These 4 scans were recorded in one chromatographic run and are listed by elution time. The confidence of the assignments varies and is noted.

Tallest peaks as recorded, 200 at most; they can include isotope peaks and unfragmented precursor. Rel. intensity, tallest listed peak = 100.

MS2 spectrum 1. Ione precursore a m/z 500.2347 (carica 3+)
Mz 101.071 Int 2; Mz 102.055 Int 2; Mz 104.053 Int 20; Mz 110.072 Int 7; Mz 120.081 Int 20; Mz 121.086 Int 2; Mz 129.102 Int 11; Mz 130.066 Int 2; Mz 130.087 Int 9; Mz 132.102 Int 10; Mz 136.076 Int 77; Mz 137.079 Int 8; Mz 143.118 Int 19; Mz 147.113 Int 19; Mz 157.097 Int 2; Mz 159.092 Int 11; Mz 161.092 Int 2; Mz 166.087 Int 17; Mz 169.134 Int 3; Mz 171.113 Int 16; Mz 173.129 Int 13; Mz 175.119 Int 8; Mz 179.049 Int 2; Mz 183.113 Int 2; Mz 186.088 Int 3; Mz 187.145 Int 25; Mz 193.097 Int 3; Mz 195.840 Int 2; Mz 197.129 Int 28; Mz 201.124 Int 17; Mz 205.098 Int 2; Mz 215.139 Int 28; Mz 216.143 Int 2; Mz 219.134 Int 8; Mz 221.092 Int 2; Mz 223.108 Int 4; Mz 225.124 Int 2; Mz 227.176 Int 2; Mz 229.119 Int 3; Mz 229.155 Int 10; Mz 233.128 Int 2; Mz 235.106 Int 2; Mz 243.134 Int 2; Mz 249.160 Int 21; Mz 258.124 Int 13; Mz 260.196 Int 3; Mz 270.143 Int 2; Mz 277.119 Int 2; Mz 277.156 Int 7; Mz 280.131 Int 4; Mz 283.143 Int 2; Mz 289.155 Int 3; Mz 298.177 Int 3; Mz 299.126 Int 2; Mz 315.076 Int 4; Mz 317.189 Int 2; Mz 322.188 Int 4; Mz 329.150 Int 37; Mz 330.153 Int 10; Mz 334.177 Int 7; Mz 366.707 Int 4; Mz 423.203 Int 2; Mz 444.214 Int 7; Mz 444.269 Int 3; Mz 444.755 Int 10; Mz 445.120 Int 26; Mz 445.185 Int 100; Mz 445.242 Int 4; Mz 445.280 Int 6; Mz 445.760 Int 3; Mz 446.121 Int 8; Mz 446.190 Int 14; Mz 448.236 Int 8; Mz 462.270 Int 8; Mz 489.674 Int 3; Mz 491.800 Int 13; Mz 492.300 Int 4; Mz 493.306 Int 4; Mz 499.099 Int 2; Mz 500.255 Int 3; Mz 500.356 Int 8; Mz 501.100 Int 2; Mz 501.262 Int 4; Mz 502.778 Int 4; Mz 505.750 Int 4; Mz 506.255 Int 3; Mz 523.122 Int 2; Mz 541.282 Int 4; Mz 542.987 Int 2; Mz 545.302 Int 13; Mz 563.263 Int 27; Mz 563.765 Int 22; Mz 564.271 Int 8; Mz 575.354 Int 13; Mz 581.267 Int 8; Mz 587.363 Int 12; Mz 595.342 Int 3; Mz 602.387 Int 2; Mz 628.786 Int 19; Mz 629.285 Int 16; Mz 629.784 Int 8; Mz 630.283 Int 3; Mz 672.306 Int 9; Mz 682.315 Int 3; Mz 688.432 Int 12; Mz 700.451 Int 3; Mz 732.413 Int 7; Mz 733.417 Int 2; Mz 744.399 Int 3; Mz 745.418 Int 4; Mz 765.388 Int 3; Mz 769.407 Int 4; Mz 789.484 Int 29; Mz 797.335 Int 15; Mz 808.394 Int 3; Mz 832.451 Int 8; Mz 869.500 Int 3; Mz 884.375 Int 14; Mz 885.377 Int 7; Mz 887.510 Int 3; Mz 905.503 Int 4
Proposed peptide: ELMDDYHFTSIK
Assignment confidence: probable, 95%
Chemical formula: C67H99N15O22S; Explained intensity: 31%
Annotated peaks: 136.08 immonium Y; 215.14 a2+; 563.26 y9++; 563.77 y9++ M+1; 104.05 immonium M; 120.08 immonium F; 628.79 y10++; 147.11 y1+; 629.29 y10++ M+1; 129.10 y1-H2O+; 130.09 y1-NH3+; 629.78 y10++ M+2; 564.27 y9++ M+2; 137.08 immonium Y M+1; 448.24 y7++; 732.41 y6+; 110.07 immonium H; 505.75 y8++; 366.71 y6++; 260.20 y2+; 595.34 y5+; 630.28 y10++ M+3; 298.18 y5++; 506.26 y8++ M+1; 243.13 b2+; 225.12 b2-H2O+; 733.42 y6+ M+1; 102.06 a1+; 121.09 immonium F M+1; 216.14 a2+ M+1

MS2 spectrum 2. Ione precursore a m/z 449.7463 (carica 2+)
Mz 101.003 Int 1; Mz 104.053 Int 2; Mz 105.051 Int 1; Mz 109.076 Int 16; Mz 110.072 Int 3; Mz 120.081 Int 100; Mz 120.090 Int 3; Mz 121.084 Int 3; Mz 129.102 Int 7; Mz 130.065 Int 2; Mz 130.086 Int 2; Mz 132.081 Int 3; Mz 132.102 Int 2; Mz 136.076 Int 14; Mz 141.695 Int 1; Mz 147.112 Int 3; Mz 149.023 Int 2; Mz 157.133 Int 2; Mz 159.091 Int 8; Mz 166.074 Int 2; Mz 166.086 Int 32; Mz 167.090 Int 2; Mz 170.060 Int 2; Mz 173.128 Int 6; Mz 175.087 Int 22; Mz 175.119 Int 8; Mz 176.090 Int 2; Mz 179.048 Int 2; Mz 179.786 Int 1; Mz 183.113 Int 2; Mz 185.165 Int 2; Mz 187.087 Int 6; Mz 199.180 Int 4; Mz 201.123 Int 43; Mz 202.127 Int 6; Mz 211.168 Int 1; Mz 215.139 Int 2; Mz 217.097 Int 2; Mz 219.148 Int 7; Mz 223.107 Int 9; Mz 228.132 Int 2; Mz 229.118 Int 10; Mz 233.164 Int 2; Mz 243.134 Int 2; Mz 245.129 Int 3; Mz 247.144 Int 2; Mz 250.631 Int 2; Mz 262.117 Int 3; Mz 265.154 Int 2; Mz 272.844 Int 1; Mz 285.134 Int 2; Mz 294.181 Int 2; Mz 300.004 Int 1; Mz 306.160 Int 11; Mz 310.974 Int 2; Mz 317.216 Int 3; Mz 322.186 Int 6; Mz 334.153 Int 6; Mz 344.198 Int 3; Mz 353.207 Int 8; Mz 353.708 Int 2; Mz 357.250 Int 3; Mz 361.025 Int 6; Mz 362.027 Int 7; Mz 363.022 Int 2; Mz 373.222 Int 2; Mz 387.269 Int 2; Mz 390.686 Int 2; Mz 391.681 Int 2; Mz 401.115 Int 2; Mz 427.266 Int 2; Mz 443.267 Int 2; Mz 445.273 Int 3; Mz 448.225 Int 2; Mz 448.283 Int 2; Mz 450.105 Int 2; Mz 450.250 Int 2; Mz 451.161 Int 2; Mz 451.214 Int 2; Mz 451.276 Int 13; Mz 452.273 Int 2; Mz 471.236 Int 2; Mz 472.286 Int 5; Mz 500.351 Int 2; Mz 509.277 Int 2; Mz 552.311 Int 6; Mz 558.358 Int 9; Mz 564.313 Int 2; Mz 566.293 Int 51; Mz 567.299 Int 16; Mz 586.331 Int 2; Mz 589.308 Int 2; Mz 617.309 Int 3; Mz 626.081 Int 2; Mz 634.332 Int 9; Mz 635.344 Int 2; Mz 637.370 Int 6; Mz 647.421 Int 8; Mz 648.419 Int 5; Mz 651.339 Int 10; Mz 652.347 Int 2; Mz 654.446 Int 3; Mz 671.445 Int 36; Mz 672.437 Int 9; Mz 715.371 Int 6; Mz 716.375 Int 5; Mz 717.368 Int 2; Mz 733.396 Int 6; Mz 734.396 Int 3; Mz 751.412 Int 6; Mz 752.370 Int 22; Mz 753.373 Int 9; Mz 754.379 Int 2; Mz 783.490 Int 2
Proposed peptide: FNKPFVF
Assignment confidence: possible, 60%
Annotated peaks: 120.08 immonium F; 166.09 y1+; 634.33 b5+; 733.40 b6+; 637.37 y5+; 751.41 y6+; 121.08 immonium F M+1; 617.31 b5-NH3+; 344.20 int(PFV); 734.40 b6+ M+1; 262.12 b2+; 167.09 y1+ M+1; 509.28 y4+; 247.14 y2-H2O+; 373.22 int(KPF); 265.15 y2+

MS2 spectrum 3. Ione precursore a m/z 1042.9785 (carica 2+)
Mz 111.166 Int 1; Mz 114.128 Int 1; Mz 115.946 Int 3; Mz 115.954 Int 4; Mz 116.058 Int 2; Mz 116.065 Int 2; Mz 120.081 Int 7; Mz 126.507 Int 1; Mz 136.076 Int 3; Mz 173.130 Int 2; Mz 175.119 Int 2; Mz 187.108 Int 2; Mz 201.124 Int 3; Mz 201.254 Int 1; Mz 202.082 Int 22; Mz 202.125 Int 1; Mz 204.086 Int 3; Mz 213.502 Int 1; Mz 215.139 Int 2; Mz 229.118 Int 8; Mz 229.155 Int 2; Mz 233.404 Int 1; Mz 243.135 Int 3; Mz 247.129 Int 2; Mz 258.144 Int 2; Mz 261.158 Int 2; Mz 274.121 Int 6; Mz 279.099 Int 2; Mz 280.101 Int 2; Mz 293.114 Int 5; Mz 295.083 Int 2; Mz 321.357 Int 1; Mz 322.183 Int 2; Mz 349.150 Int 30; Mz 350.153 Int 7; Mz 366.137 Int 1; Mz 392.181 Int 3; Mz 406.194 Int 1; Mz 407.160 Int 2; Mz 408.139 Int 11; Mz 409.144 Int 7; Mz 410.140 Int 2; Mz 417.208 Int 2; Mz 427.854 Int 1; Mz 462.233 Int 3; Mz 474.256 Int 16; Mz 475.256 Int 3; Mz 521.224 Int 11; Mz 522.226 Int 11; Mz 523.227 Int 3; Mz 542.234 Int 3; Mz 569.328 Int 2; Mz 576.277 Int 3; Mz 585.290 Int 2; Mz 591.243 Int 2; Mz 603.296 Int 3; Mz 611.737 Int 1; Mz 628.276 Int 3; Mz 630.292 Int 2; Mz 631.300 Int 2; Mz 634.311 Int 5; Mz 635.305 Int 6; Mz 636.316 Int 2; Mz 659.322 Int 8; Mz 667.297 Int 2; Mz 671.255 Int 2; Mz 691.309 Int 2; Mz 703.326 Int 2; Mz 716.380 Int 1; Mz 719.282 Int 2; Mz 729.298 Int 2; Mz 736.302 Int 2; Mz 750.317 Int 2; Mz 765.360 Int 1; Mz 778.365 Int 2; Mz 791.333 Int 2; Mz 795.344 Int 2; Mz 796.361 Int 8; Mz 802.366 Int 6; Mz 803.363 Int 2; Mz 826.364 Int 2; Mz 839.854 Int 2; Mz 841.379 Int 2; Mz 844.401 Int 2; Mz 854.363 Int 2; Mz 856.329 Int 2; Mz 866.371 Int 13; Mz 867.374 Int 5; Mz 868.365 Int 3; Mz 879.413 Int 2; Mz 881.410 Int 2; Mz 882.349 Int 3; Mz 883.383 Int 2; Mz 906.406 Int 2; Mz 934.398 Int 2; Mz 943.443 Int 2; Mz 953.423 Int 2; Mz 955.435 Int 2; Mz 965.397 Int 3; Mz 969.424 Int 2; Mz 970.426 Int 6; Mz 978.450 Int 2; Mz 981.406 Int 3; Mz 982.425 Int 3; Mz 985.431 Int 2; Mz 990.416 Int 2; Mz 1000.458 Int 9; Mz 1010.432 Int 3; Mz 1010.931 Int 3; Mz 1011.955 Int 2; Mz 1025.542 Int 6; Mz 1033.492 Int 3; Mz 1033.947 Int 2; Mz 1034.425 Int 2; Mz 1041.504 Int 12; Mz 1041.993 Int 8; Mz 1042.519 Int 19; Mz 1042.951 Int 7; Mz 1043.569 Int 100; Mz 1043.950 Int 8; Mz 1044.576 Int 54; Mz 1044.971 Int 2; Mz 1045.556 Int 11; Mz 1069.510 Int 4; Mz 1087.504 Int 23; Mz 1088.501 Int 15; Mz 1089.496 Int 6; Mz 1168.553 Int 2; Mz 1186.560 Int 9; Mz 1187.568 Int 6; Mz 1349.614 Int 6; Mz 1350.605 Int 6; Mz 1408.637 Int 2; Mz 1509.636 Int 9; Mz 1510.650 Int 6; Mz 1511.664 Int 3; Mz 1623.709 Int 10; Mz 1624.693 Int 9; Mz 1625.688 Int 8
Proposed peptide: SNFLNC[+57.0215]YVSGFHPSDIEV
Assignment confidence: confident, 99%
Chemical formula: C93H133N23O30S; Explained intensity: 26%
Annotated peaks: 349.15 b3+; 1087.50 y10+; 202.08 b2+; 1088.50 y10+ M+1; 1623.71 y14+; 1186.56 y11+; 1000.46 y9+; 659.32 y6+; 229.12 y2-H2O+; 350.15 b3+ M+1; 120.08 immonium F; 1349.61 y12+; 1187.57 y11+ M+1; 1089.50 y10+ M+2; 136.08 immonium Y; 576.28 b5+; 462.23 b4+; 882.35 b7-NH3+; 981.41 b8-NH3+; 1033.95 precursor-H2O++; 943.44 y8+; 778.37 y7-H2O+; 1168.55 y11-H2O+; 736.30 b6+; 247.13 y2+; 719.28 b6-NH3+; 854.36 b15-H2O++

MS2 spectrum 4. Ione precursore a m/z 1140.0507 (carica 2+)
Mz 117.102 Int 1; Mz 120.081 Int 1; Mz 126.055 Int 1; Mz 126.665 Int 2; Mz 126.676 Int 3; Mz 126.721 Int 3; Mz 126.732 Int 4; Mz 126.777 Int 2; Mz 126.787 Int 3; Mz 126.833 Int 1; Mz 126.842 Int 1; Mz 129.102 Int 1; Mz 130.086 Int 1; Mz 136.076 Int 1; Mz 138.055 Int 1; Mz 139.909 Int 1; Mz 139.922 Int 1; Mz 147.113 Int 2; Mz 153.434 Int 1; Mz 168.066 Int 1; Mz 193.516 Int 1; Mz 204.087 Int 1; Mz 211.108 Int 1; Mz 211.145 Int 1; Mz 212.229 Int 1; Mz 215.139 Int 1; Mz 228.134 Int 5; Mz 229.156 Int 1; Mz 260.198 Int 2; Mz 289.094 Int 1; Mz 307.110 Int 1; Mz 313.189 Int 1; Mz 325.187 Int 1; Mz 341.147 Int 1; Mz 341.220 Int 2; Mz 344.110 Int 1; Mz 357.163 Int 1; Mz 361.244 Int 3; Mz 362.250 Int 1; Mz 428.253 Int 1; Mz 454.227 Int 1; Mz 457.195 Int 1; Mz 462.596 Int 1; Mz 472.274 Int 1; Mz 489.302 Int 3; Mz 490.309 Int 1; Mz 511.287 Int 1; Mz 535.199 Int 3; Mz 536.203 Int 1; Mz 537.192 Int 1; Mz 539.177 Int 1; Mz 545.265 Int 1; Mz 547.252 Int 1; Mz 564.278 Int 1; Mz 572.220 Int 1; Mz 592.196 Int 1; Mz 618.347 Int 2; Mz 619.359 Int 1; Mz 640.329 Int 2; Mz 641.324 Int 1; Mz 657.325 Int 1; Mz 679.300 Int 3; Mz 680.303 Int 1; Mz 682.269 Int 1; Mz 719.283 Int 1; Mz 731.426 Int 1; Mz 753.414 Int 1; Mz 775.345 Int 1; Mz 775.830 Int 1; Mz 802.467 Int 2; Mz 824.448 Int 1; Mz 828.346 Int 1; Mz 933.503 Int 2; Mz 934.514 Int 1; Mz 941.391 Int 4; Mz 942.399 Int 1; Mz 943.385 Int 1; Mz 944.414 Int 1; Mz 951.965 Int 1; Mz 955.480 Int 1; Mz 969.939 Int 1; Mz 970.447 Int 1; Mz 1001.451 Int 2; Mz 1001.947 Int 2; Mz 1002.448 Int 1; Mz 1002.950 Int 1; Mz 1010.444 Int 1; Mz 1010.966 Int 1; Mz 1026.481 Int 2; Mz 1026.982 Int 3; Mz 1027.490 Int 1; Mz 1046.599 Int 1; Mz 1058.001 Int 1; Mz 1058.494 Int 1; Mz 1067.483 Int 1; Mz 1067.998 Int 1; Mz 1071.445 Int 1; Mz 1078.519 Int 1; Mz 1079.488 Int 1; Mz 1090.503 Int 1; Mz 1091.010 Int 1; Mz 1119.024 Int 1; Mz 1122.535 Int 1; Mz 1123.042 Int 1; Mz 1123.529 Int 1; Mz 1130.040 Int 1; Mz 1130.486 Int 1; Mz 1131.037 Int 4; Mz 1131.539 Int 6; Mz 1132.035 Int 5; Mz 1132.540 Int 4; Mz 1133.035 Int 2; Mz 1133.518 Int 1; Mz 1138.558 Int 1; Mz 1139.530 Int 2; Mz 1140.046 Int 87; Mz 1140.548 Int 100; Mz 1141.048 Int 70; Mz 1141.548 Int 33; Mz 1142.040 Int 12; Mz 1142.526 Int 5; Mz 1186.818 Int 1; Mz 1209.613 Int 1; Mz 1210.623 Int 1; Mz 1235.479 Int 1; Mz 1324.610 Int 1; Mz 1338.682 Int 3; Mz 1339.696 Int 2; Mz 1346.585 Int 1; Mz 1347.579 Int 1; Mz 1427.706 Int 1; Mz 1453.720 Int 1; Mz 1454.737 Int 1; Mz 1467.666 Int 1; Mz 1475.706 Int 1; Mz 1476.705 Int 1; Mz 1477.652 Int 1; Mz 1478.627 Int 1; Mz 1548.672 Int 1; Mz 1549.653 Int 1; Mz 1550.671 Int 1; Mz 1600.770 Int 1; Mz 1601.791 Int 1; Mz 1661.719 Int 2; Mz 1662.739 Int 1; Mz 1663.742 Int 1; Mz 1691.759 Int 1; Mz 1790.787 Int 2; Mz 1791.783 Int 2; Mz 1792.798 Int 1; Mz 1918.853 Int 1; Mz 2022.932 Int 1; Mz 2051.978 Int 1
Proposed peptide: VQLSNDFDEYIMAIEQTIK with a sodium ion in place of a proton (+21.982 Da); the site is not settled
Assignment confidence: probable, 90%
Annotated peaks: 1140.55 precursor++ M+1; 1140.05 precursor++; 1141.05 precursor++ M+2; 1141.55 precursor++ M+3; 1131.54 precursor-H2O++ M+1; 228.13 b2+; 1132.04 precursor-H2O++ M+2; 1132.54 precursor-H2O++ M+3; 1131.04 precursor-H2O++; 941.39 b8+; 679.30 b6+; 489.30 y4+; 1338.68 y11+; 1026.98 y17++ M+1; 361.24 y3+; 1791.78 b15+ M+1; 1339.70 y11+ M+1; 618.35 y5+; 260.20 y2+; 1790.79 b15+; 341.22 b3+; 147.11 y1+; 1026.48 y17++; 933.50 y8+; 1661.72 b14+; 802.47 y7+; 942.40 b8+ M+1; 1027.49 y17++ M+2; 1600.77 y13+; 969.94 y16++; 1477.65 b12+; 1347.58 b11+ M+1; 1346.59 b11+; 934.51 y8+ M+1; 1918.85 b16+; 1792.80 b15+ M+2; 970.45 y16++ M+1; 211.11 b2-NH3+; 731.43 y6+; 1046.60 y9+; 490.31 y4+ M+1; 1091.01 y18++ M+1; 1548.67 b13+; 1090.50 y18++; 1453.72 y12+; 129.10 y1-H2O+; 2051.98 y17+; 130.09 y1-NH3+; 428.25 b4+; 120.08 immonium F; 215.14 int(TI); 680.30 b6+ M+1; 362.25 y3+ M+1; 472.27 y4-NH3+; 136.08 immonium Y

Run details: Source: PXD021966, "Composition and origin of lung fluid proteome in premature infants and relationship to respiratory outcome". Species of origin: Homo sapiens. Global proteomics of tracheal aspirate and plasma from intubated extremely premature infants with lung injury, to find the composition and origin of lung fluid proteins and candidate biomarkers of later respiratory outcome. This deposit contains tracheal aspirate and plasma runs from different infants. Experimental condition: material: tracheal aspirate; clinical group: intubated premature infant with lung injury. The digestion used trypsin. Fragment spectra were generated by HCD and measured on Q Exactive.